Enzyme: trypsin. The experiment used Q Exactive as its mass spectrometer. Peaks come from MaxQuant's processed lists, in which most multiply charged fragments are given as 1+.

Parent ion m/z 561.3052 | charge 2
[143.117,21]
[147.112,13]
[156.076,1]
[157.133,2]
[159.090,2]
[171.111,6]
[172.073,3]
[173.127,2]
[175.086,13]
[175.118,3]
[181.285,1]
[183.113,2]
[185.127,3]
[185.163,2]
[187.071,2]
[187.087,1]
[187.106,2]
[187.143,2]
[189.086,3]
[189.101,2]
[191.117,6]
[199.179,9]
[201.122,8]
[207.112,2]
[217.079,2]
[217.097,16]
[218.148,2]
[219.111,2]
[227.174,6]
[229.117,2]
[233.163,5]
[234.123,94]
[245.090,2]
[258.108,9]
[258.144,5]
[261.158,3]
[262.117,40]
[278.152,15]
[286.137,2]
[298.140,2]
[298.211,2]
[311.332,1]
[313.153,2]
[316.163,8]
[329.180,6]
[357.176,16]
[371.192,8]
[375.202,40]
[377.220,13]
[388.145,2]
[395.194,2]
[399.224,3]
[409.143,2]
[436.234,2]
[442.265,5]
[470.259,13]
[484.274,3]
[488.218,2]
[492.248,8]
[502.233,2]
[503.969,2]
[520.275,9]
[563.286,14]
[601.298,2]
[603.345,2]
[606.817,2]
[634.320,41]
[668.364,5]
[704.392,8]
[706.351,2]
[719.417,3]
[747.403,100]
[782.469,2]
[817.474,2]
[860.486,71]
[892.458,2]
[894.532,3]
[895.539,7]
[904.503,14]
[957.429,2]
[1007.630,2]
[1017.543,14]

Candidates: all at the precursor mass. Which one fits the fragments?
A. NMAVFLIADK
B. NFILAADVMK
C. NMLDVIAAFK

Answer: B, NFILAADVMK. b and y ions matched to peaks: 2 for A, 10 for B and 1 for C.

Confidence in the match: 99%
Matched peaks: 147.112 = y1, 278.152 = y2, 377.220 = y3, 492.248 = y4, 563.286 = y5, 634.320 = y6, 747.403 = y7, 860.486 = y8, 262.117 = b2, 375.202 = b3, 245.090 = b2-NH3, 234.123 = a2, 157.133 = internal LA-CO, 185.127 = internal LA, 187.071 = internal AD, 199.179 = internal IL-CO, 227.174 = internal IL, 233.163 = internal FI-CO, 258.108 = internal AAD, 261.158 = internal FI, 286.137 = internal ADV, 298.211 = internal ILA, 357.176 = internal AADV, 371.192 = internal LAAD